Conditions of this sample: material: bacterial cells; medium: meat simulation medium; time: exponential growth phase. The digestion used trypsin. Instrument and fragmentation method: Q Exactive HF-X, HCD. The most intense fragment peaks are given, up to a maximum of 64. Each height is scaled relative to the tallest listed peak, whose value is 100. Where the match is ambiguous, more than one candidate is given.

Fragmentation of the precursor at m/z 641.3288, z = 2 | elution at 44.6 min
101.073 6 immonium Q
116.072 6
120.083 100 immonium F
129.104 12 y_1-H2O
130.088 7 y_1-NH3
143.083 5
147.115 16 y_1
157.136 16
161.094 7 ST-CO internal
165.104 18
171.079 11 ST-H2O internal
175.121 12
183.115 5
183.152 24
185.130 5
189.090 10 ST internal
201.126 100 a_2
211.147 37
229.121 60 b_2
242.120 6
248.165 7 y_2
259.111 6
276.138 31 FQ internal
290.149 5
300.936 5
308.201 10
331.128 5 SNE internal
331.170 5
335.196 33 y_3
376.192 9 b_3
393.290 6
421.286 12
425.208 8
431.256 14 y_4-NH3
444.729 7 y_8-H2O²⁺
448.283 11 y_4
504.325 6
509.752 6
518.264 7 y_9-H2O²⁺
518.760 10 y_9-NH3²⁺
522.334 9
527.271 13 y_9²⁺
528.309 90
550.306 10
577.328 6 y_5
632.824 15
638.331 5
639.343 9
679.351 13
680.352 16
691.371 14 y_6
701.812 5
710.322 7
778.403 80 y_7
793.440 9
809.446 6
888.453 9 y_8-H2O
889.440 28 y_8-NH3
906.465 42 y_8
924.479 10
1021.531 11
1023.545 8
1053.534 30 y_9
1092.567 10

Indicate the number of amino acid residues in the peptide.
Number of residues: 11.

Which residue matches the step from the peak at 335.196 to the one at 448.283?
Measured gap 113.087 versus residue mass 113.084: a match to leucine or isoleucine (L/I).

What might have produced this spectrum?
1. DLFQSNEISTK, probability 99%

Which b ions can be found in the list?
b2 and b3.

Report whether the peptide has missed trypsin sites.
No missed cleavages.